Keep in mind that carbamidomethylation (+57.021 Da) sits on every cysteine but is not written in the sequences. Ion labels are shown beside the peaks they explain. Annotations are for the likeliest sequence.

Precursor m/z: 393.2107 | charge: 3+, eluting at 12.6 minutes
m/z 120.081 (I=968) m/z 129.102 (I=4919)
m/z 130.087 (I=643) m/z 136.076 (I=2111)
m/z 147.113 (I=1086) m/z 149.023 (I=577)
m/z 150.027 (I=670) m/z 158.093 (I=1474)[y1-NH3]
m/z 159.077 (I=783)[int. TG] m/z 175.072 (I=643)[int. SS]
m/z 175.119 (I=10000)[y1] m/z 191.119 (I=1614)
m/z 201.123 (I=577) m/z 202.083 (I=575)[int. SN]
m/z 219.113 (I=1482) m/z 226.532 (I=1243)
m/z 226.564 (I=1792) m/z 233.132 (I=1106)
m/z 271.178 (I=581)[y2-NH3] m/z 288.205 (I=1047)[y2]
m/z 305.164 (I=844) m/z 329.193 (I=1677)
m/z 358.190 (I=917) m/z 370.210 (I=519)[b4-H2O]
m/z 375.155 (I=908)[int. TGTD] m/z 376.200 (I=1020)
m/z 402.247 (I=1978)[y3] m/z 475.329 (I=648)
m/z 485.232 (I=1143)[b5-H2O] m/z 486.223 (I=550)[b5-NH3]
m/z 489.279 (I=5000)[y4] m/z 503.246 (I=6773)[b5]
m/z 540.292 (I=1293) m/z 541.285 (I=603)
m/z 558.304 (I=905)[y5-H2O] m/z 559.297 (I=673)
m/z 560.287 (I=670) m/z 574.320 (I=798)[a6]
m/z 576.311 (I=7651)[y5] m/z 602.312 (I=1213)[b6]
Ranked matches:
1. KTGTDVSSNLR - high
Modified residues: none
Calculated monoisotopic mass: 1176.6099 Da
Precursor mass error: +0.3 ppm
Backbone bonds with an ion: 6 of 10
From protein: non-chaperonin molecular chaperone ATPase (FOMPIDRAFT_1054958, S8DPM8)
Position in protein: 271-281
Neutral mass: 1176.610 Da
Stretches of unproven order: K1-D5

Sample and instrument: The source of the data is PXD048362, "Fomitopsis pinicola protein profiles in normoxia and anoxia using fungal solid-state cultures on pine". Species: Fomitopsis pinicola. Enzyme: trypsin. The data come from Orbitrap Exploris 480.